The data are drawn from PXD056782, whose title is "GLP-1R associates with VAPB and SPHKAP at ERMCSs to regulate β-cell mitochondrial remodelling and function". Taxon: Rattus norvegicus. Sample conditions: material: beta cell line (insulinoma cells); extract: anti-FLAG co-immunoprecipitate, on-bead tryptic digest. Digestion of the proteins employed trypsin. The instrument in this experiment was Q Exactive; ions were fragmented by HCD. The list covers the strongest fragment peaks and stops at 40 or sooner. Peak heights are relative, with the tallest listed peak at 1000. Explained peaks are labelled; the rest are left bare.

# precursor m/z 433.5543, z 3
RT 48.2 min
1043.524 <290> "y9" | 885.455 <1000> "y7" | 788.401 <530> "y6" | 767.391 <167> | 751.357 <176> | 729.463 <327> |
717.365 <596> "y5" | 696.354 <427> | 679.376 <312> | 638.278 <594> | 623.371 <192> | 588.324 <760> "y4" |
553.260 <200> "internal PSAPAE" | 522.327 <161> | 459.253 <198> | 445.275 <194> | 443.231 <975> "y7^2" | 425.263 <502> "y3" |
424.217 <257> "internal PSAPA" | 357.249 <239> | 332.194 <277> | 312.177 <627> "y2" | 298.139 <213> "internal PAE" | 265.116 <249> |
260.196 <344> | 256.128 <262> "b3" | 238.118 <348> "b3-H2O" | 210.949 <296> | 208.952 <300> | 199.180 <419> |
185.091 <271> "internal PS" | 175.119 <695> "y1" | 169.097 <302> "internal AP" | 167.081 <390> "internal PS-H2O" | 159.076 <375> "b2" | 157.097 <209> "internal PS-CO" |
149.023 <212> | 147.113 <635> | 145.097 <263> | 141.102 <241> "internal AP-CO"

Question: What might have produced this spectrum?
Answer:
1) SAPSAPAEYIHR - confident

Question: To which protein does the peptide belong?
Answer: ATP-dependent RNA helicase (Ddx31, A6JTQ2), residues 468 to 479.